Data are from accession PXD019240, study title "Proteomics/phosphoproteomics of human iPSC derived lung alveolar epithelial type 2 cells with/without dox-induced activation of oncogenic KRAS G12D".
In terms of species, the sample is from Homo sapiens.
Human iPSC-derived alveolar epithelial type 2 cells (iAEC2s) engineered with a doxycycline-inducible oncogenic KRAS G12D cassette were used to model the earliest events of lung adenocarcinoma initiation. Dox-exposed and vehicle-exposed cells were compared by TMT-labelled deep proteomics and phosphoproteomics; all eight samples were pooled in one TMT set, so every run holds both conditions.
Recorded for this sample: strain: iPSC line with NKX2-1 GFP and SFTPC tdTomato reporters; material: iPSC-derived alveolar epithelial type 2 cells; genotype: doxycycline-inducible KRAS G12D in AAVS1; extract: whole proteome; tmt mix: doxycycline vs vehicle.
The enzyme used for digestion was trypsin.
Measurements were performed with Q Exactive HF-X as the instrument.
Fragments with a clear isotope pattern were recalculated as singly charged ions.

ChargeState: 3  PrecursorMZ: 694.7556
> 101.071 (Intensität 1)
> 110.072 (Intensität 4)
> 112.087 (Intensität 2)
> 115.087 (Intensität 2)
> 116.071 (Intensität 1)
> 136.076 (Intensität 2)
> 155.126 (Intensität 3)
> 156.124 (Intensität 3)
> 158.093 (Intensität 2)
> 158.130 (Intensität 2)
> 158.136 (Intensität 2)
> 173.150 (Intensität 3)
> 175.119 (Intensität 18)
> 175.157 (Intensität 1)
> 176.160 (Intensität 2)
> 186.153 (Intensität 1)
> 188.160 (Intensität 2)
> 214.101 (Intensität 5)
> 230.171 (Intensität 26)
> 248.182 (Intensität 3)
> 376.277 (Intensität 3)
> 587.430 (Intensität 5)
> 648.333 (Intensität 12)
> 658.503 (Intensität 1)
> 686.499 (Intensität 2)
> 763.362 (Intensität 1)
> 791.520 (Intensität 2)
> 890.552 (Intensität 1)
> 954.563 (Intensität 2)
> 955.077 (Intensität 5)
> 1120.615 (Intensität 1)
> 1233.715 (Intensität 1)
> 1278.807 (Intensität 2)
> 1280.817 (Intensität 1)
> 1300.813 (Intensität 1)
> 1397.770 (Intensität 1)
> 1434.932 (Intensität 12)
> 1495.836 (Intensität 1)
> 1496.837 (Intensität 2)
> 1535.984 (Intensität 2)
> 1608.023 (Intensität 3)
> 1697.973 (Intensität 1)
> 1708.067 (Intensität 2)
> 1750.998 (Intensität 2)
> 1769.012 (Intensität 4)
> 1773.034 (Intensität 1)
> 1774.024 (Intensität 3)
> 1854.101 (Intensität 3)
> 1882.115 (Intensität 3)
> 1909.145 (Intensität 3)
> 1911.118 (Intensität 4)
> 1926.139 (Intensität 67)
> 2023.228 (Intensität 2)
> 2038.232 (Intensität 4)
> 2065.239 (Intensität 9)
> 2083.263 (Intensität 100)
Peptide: [+229.1629]-K[+229.1629]VYLK[+229.1629]DTATAER
Confidence: 99%
Modified residues: a TMT 6/10/11-plex tag on the N-terminus, a TMT 6/10/11-plex tag on K1 and a TMT 6/10/11-plex tag on K5; Elemental formula: C85[13C]12H163N20[15N]3O26; Share of listed intensity explained: 26%; Bonds covered: 8 of 11; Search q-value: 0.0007; Protein: Intermembrane lipid transfer protein VPS13C (VPS13C, Q709C8); Protein's organism: Homo sapiens; Precursor neutral mass: 2081.245 Da
What each peak is: 175.119 is y_1; 648.333 is y_6; 763.362 is y_7; 1120.615 is y_8; 1495.836 is y_11; 587.430 is b_1; 686.499 is b_2; 1434.932 is b_6; 1535.984 is b_7; 1708.067 is b_9; 158.093 is y_1-NH3; 658.503 is a_2; 112.087 is imm. R-NH3; 136.076 is imm. Y; 230.171 is tag ion; 1496.837 is y_11 iso1